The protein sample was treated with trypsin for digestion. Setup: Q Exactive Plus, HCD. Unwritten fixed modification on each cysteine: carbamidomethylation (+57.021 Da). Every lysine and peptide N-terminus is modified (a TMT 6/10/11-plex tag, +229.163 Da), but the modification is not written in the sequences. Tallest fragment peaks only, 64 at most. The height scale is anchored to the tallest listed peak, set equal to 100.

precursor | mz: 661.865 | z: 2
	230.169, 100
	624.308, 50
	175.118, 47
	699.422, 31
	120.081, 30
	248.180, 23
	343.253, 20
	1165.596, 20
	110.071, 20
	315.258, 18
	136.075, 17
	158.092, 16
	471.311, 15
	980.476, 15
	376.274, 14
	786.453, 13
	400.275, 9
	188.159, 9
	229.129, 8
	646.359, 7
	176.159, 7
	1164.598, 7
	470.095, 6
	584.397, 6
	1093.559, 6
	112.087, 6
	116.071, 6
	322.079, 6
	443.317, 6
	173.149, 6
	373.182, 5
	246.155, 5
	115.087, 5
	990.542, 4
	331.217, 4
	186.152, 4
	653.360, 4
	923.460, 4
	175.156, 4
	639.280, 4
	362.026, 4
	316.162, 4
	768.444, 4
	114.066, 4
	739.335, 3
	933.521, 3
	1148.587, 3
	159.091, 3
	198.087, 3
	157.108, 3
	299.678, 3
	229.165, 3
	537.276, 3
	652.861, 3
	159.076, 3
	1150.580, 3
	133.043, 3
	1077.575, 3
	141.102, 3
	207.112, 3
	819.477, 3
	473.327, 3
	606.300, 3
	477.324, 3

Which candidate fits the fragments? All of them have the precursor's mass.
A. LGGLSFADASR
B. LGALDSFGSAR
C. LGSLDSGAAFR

Option B, LGALDSFGSAR. Ion types: b and y; matched: 6 for A, 16 for B and 5 for C.

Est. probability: 0.99
Labelled peaks: y1 = 175.118; y2 = 246.155; y5 = 537.276; y6 = 624.308; y7 = 739.335; y9 = 923.460; y10 = 980.476; b1 = 343.253; b2 = 400.275; b3 = 471.311; b4 = 584.397; b5 = 699.422; b6 = 786.453; b7 = 933.521; b8 = 990.542; b9 = 1077.575; y1-H2O = 157.108; y1-NH3 = 158.092; y2-NH3 = 229.129; y3-NH3 = 316.162; y4-NH3 = 373.182; y6-H2O = 606.300; b6-H2O = 768.444; a1 = 315.258; a3 = 443.317; parent-H2O^2 = 652.861; SA internal = 159.076; imm R-NH3 = 112.087; imm F = 120.081; intact tag = 230.169; parent-H2O^2 iso1 = 653.360